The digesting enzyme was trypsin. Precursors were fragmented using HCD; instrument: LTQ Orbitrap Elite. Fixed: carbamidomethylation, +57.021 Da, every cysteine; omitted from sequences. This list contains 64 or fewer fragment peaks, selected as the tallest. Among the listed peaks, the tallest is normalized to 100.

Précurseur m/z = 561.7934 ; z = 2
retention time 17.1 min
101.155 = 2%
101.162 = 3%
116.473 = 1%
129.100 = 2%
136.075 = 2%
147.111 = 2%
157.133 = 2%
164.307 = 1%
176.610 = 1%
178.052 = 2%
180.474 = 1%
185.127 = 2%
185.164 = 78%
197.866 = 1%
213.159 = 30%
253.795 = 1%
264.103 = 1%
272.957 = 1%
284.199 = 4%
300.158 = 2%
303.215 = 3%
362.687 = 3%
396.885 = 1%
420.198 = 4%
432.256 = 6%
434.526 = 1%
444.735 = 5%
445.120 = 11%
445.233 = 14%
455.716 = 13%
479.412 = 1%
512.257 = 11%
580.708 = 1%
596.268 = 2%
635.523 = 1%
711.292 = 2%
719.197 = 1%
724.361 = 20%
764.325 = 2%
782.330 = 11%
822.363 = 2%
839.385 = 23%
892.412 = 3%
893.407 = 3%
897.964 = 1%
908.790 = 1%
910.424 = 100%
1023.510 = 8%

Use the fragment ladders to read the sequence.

Precursor: m/z 561.7934; charge: 2+; neutral mass: 1121.572 Da.

y-ion ladder, read starting at the C-terminus, from H2O plus a proton (19.018):
y1 147.111: +128.093 = K
y2 303.215: +156.104 = R
y3 432.256: +129.041 = E
y5 724.361: +292.105 = possibly E + Y (order not shown)
y6 839.385: +115.024 = D
y7 910.424: +71.039 = A
y8 1023.510: +113.086 = L/I
Subtracting the last y ion from MH+: 99.07 = V

b ions read from the N-terminal end; the starting point is a proton (1.007):
b2 213.159: +212.152 = possibly L/I + V (order not shown)
b3 284.199: +71.040 = A

The steps fix VLAD<292.105>ERK, where a mass stands for residues that they leave open. I and L are not distinguished.

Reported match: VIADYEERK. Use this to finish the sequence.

YE weighs 292.106, for the gap of 292.105.
Its calculated mass is 1121.572 Da, and the precursor gives 1121.572.

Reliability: firm
Peaks accounted for: y1 = 147.111 | y2 = 303.215 | y3 = 432.256 | y5 = 724.361 | y5^2 = 362.687 | y6 = 839.385 | y6^2 = 420.198 | y7 = 910.424 | y7^2 = 455.716 | y8 = 1023.510 | y8^2 = 512.257 | b2 = 213.159 | b3 = 284.199 | y1-18 = 129.100 | y6-17 = 822.363 | y7-18 = 892.412 | a2 = 185.164 | IA-28 internal = 157.133 | IA internal = 185.127 | IAD internal = 300.158 | immonium Y = 136.075 | y7-18 isotope = 893.407